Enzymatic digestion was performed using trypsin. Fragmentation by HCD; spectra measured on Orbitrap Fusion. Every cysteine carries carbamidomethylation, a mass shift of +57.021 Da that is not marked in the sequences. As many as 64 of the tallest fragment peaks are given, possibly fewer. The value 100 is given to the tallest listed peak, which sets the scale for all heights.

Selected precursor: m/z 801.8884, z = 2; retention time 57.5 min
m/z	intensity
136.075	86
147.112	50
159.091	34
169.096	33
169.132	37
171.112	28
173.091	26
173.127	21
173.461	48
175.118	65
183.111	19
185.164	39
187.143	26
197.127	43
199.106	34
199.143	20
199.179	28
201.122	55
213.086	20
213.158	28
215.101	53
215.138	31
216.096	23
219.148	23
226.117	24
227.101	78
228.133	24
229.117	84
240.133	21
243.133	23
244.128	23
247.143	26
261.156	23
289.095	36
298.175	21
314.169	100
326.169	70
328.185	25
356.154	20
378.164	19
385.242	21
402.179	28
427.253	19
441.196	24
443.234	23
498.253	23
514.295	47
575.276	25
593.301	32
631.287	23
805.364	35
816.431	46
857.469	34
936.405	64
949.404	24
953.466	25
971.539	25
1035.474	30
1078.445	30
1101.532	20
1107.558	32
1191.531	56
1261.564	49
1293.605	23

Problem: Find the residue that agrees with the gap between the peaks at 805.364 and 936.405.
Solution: Between the peaks lies a gap of 131.041, matching methionine (M), for which the residue mass is 131.040.

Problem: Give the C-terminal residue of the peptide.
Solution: R, that is, arginine.

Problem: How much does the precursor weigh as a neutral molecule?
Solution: Mass (neutral) 1601.762 Da, computed as (m/z − 1.00728) × 2.

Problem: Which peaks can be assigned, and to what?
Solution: {"175.12": "y1 +R", "575.28": "y5", "805.36": "y7 +TE", "936.41": "y8 +M", "1035.47": "y9 +V", "1261.56": "y11 +PE", "631.29": "y11²⁺", "229.12": "b2 +ID", "201.12": "a2"}

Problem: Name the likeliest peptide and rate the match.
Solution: IDLPEVMTEGEVDR (near certain)

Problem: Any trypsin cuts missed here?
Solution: It has none.

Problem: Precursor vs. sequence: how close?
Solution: A theoretical m/z of 801.8876 puts the error at +1.0 ppm.

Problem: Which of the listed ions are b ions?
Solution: b2.